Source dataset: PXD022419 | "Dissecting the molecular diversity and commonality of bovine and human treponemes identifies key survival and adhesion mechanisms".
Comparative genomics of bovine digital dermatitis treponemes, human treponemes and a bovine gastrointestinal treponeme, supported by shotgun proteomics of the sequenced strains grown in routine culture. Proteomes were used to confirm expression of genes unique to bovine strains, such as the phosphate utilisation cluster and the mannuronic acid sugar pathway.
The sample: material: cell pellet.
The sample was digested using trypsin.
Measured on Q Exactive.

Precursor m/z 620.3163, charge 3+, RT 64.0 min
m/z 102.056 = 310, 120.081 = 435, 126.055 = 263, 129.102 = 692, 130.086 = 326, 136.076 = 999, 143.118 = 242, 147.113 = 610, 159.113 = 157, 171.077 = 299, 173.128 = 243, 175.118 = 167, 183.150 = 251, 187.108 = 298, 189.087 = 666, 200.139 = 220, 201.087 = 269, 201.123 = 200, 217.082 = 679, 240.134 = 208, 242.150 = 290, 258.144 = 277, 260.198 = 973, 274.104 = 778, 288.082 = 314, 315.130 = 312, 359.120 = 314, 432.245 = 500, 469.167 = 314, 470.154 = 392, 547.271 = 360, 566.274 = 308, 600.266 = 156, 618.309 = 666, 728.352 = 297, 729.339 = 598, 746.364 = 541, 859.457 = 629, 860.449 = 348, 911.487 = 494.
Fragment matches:
y1+ 147.113
y2+ 260.198
y4+ 432.245
y5+ 547.271
y6+ 618.309
y7+ 746.364
y8+ 859.457
b2+ 217.082
b3+ 274.104
y1-H2O+ 129.102
y1-NH3+ 130.086
y7-H2O+ 728.352
y7-NH3+ 729.339
a2+ 189.087
internal SV-CO 159.113
internal LS-CO 173.128
internal SV 187.108
internal AE 201.087
internal LS 201.123
internal GLS-H2O 240.134
internal LQ 242.150
internal GLS 258.144
internal N[+0.9840]GD 288.082
internal AEN 315.130
internal AN[+0.9840]GD 359.120
imm E 102.056
Candidate: SEGLSVAENILQAN[+0.9840]GDIK
Confidence: very high
Mods: deamidation on N14 | Bond coverage: 9 of 17 | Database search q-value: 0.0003